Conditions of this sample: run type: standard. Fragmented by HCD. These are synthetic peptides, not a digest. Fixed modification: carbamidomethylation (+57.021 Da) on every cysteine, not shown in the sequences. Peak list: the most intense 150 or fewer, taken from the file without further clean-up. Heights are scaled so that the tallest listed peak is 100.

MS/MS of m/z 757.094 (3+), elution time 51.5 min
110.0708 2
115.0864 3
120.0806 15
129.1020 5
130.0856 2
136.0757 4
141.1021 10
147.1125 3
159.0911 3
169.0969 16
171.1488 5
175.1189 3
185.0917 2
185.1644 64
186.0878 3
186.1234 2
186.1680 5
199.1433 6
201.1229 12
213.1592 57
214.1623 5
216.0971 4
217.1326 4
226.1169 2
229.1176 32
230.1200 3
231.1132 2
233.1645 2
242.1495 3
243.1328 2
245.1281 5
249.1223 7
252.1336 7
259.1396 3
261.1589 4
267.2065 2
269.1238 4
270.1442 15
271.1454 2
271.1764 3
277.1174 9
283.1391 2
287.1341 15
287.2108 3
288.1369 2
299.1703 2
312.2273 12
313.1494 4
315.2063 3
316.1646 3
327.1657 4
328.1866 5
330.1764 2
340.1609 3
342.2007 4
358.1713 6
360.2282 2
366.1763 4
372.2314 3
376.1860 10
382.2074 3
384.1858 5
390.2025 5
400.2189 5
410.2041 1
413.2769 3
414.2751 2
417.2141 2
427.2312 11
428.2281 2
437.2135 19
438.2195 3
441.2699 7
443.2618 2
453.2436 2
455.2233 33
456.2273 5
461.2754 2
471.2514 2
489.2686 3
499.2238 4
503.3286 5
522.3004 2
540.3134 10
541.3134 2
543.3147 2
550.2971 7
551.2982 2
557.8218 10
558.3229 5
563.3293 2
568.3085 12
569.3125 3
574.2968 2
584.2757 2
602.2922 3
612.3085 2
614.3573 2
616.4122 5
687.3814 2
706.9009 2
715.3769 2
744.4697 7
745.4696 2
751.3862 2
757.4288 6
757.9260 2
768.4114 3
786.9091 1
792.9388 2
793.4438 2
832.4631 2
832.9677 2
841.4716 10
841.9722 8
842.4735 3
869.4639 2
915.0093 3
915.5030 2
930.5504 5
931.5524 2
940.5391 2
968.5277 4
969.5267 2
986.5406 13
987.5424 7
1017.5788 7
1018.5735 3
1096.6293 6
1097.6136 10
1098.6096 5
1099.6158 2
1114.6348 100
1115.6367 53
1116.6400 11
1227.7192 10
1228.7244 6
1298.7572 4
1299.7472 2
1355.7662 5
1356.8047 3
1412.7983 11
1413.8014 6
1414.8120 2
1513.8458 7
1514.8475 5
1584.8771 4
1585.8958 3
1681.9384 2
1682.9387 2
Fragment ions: 120.0806 -> F immonium; 129.1020 -> y1-H2O; 130.0856 -> y1-NH3; 141.1021 -> internal-PA-CO; 147.1125 -> y1; 159.0911 -> W immonium; 169.0969 -> internal-PA; 171.1488 -> internal-VV-CO; 185.0917 -> internal-PS; 185.1644 -> a2; 186.0878 -> internal-GGA; 186.1680 -> a2 13C; 199.1433 -> internal-VV; 201.1229 -> internal-TV; 213.1592 -> b2; 214.1623 -> b2 13C; 216.0971 -> internal-TGG; 217.1326 -> internal-FP-CO; 229.1176 -> internal-VE; 230.1200 -> internal-VE 13C; 242.1495 -> internal-QI; 245.1281 -> internal-FP; 249.1223 -> internal-EF-CO; 252.1336 -> internal-PAT-H2O; 270.1442 -> internal-PAT; 271.1454 -> internal-PAT 13C; 277.1174 -> internal-EF; 287.1341 -> internal-ATGG; 288.1369 -> internal-ATGG 13C; 299.1703 -> internal-GGAI; 312.2273 -> b3; 316.1646 -> internal-FPA; 327.1657 -> internal-PATG; 328.1866 -> internal-VVE; 376.1860 -> internal-VEF; 384.1858 -> internal-PATGG; 413.2769 -> a4; 417.2141 -> internal-FPAT; 428.2281 -> internal-WQI; 441.2699 -> b4; 455.2233 -> internal-PATGGA; 456.2273 -> internal-PATGGA 13C; 503.3286 -> y4; 557.8218 -> y9²⁺; 558.3229 -> y9²⁺ 13C; 612.3085 -> internal-PSWQI; 614.3573 -> y10²⁺; 616.4122 -> y5; 706.9009 -> y13²⁺; 744.4697 -> y6; 745.4696 -> y6 13C; 768.4114 -> internal-PSWQIR; 792.9388 -> y15²⁺; 793.4438 -> y15²⁺ 13C; 832.4631 -> y16-H2O²⁺; 832.9677 -> y16-H2O²⁺ 13C; 841.4716 -> y16²⁺; 841.9722 -> y16²⁺ 13C; 842.4735 -> y16²⁺ 13C2; 915.0093 -> y17²⁺; 915.5030 -> y17²⁺ 13C; 930.5504 -> y7; 931.5524 -> y7 13C; 1017.5788 -> y8; 1018.5735 -> y8 13C; 1096.6293 -> y9-H2O; 1097.6136 -> y9-NH3; 1098.6096 -> y9-NH3 13C; 1099.6158 -> y9-NH3 13C2; 1114.6348 -> y9; 1115.6367 -> y9 13C; 1116.6400 -> y9 13C2; 1227.7192 -> y10; 1228.7244 -> y10 13C; 1298.7572 -> y11; 1355.7662 -> y12; 1412.7983 -> y13; 1413.8014 -> y13 13C; 1414.8120 -> y13 13C2; 1513.8458 -> y14; 1514.8475 -> y14 13C; 1584.8771 -> y15; 1681.9384 -> y16; 1682.9387 -> y16 13C
Proposed peptide: LVVEFPATGGAIPSWQIRTVK
Estimated probability: 0.99
Formula: C106H169N27O28; Calculated monoisotopic mass: 2268.2630 Da; Matched intensity: 76%; Neutral mass: 2268.260 Da